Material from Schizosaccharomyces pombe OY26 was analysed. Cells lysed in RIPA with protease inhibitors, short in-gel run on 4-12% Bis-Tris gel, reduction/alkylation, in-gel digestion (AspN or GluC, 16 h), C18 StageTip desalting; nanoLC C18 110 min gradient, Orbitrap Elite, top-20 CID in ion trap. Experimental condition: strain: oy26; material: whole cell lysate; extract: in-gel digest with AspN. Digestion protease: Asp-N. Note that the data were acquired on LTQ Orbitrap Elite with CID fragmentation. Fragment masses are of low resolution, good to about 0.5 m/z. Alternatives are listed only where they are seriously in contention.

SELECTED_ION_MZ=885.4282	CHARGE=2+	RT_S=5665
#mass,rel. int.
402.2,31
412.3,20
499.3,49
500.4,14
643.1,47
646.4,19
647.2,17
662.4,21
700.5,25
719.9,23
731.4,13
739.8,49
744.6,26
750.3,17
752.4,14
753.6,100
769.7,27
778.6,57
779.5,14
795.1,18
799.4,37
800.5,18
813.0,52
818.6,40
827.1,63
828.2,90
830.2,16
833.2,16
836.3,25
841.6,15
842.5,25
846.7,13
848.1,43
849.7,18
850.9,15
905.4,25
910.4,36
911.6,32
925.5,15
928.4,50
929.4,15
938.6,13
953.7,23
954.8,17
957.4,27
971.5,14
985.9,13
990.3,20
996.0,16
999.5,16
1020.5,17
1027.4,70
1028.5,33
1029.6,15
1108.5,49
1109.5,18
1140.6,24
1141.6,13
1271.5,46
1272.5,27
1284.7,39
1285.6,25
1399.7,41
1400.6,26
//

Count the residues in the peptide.
A total of 16 residues.

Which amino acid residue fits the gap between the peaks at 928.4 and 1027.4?
The interval measures 99.0 and matches valine (V), residue mass 99.1.

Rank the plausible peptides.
{"DVGVDGSLVEHYPHFV": 0.99}

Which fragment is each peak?
ion	m/z
y8+	1027.4
b15++	827.1
y14++	778.6
y7+	928.4
y4+	499.3
b11+	1108.5
y11++	643.1
b12+	1271.5
y12+	1399.7
y11+	1284.7
y6+	799.4
y8+ isotope	1028.5
y3+	402.2
b12+ isotope	1272.5
y12+ isotope	1400.6
y12++	700.5
b9+	842.5
y11+ isotope	1285.6
y9+	1140.6
y5+	662.4
y6+ isotope	800.5
b11+ isotope	1109.5
y7+ isotope	929.4
b10+	971.5
y4+ isotope	500.4
y9+ isotope	1141.6

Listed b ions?
b9, b10, b11, b12 and b15.